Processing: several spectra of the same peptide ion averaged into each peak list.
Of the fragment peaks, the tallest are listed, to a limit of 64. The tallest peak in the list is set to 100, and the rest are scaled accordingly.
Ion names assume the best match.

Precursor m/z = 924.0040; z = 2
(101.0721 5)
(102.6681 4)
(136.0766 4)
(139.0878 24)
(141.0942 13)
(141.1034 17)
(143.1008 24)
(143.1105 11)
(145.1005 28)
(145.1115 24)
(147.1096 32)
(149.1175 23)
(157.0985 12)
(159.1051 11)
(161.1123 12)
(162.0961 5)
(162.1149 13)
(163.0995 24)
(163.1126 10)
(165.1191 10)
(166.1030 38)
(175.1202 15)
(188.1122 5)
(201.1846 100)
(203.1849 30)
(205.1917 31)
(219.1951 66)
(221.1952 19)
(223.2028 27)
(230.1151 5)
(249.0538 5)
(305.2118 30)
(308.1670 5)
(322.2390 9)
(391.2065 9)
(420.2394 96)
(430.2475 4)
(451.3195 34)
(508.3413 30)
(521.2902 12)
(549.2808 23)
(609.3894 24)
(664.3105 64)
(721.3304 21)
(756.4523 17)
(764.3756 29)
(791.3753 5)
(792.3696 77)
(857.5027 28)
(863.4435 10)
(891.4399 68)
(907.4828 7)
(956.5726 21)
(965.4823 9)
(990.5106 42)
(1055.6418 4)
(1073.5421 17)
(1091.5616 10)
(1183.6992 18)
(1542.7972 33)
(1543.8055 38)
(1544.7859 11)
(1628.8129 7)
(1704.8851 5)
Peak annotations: {"451.3195": "y1", "508.3413": "y2", "609.3894": "y3", "756.4523": "y4", "857.5027": "y5", "956.5726": "y6", "1055.6418": "y7", "1183.6992": "y9", "420.2394": "b1", "549.2808": "b2", "664.3105": "b3", "721.3304": "b4", "792.3696": "b5", "891.4399": "b6", "990.5106": "b7", "1091.5616": "b8", "1073.5421": "b8-H2O", "521.2902": "a2", "764.3756": "a5", "863.4435": "a6", "305.2118": "tag ion"}
Best match: (itraq8)-DEDGAVVTFTGK(itraq8)
Assignment confidence: 99%
Could also be: none
Formula: C67[13C]14H131N19[15N]2O27
Calculated monoisotopic mass: 1845.9934 Da
Bond coverage: 11 of 11
Protein's organism: Escherichia coli

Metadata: Taxonomy: Escherichia coli. Fragmentation was done with HCD.